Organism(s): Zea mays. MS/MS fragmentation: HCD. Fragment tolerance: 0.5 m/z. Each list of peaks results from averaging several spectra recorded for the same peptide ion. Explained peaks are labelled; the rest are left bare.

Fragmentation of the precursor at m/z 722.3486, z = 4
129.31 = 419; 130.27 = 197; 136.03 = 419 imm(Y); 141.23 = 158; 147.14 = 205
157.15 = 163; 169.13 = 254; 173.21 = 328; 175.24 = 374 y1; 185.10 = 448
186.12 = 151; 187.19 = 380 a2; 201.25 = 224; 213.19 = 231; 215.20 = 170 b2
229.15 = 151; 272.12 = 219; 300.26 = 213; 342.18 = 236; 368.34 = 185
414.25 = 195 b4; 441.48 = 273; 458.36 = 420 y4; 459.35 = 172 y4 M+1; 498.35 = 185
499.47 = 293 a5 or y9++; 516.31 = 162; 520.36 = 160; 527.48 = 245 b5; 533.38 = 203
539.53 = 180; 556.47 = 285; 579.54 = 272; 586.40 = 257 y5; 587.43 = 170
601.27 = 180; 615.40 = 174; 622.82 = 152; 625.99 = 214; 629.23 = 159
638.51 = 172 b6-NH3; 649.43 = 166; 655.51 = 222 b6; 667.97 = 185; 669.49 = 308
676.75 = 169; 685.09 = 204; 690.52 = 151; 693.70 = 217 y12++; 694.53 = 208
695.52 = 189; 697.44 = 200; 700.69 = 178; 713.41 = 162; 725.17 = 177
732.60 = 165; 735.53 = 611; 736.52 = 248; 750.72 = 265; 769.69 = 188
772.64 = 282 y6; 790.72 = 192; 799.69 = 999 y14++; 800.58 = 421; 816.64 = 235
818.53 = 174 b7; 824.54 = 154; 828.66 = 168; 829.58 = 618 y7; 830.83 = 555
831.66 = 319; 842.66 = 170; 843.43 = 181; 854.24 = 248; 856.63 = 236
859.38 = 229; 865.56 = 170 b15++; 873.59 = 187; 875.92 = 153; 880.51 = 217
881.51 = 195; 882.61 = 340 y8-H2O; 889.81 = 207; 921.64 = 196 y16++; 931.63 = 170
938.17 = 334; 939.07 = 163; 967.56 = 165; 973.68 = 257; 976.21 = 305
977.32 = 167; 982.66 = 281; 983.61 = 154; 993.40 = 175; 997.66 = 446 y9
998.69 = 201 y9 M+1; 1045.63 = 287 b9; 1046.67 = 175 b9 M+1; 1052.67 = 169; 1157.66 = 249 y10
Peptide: TLQALQYVQEN[Deamidated]PDEVC[Carbamidomethyl]PAGWKPGER 0.75 / TLQALQYVQ[Deamidated]ENPDEVC[Carbamidomethyl]PAGWKPGER 0.20